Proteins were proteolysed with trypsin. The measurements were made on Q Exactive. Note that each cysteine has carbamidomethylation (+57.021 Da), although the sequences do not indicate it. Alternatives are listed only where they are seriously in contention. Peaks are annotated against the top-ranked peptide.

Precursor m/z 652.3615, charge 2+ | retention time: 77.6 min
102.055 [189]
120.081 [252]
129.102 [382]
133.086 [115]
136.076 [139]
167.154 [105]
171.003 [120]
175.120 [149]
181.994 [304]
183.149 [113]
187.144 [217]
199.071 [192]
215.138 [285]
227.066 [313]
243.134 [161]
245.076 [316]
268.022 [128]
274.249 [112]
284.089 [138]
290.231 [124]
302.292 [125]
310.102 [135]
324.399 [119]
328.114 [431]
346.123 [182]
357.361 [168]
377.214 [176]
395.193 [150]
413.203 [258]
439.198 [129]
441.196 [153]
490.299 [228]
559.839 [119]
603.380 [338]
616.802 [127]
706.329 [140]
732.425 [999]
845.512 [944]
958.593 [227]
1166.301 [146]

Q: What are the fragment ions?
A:
y1	175.120
y3	377.214
y4	490.299
y5	603.380
y6	732.425
y7	845.512
y8	958.593
b2	245.076
b3	346.123
b2-H2O	227.066
b3-H2O	328.114
b4-H2O	441.196
a1	102.055
TL-CO internal	187.144
TL internal	215.138
IE internal	243.134

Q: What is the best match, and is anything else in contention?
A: EDTLIEILTTR
P(correct): 0.99